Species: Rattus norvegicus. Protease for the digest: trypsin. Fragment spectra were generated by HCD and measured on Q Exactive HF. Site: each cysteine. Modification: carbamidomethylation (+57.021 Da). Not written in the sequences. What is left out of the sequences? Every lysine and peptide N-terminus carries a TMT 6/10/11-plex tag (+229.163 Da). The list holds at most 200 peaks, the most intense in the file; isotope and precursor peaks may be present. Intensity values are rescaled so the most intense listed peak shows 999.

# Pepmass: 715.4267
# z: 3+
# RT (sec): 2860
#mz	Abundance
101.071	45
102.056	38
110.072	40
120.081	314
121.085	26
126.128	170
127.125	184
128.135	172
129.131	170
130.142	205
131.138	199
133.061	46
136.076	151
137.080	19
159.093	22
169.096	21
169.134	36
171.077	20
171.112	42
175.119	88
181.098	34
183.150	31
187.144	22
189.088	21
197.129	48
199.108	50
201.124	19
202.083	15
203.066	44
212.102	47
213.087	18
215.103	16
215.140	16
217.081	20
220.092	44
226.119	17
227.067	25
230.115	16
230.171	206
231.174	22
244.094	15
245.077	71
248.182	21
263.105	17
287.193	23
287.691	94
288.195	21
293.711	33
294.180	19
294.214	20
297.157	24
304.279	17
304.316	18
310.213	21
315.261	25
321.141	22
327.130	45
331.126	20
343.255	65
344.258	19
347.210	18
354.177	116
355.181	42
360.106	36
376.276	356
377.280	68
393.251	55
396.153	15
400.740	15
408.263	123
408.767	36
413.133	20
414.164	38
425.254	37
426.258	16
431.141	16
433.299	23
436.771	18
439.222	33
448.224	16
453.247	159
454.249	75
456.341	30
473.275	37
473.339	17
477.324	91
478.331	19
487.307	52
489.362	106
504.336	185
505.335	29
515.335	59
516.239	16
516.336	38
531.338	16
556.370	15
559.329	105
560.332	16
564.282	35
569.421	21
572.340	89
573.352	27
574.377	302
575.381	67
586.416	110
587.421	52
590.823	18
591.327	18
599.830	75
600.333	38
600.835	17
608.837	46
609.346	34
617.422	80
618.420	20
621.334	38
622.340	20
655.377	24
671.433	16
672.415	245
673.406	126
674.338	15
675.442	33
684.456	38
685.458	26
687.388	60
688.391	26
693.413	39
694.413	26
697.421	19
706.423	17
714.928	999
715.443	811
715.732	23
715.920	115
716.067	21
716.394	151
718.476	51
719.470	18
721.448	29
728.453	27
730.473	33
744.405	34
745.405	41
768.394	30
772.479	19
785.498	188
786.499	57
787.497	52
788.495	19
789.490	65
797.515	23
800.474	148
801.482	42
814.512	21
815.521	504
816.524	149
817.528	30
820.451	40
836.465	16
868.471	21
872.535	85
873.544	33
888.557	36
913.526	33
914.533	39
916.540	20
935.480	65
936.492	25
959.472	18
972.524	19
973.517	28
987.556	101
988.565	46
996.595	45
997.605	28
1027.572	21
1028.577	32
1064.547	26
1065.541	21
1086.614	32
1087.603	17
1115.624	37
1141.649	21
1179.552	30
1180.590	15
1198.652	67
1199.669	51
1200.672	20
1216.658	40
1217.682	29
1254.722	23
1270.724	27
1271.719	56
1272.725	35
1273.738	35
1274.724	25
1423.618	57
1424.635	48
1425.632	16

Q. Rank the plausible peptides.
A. DTILLSDQTLPTIQK
Probability correct: 99%

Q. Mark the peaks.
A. Q immonium 101.07; tag reporter 126.13; tag reporter 127.13; tag reporter 128.14; tag reporter 129.13; tag reporter 130.14; tag reporter 131.14; tag ion 230.17; tag ion iso1 231.17; internal SDQ 331.13; y1 376.28; y1 iso1 377.28; y5++ 408.26; y5++ iso1 408.77; y2-NH3 487.31; y2 504.34; y2 iso1 505.34; y7++ 515.34; a3 531.34; b3 559.33; b3 iso1 560.33; y3 617.42; y3 iso1 618.42; b4 672.42; y4 718.48; b5 785.50; b5 iso1 786.50; b5 iso2 787.50; b5 iso3 788.50; y5-H2O 797.52; y5 815.52; y5 iso1 816.52; y5 iso2 817.53; b6 872.54; b6 iso1 873.54; b7 987.56; b7 iso1 988.57; b8 1115.62; b9-H2O 1198.65; b9 1216.66; y9-H2O 1254.72
Another precursor seems to contribute: GWVTFDEDEDFPTK (3+), giving b2 473.28; y2 477.32; b3 572.34; y3 574.38; y4 721.45; b6 935.48; b8 1179.55; b10 1423.62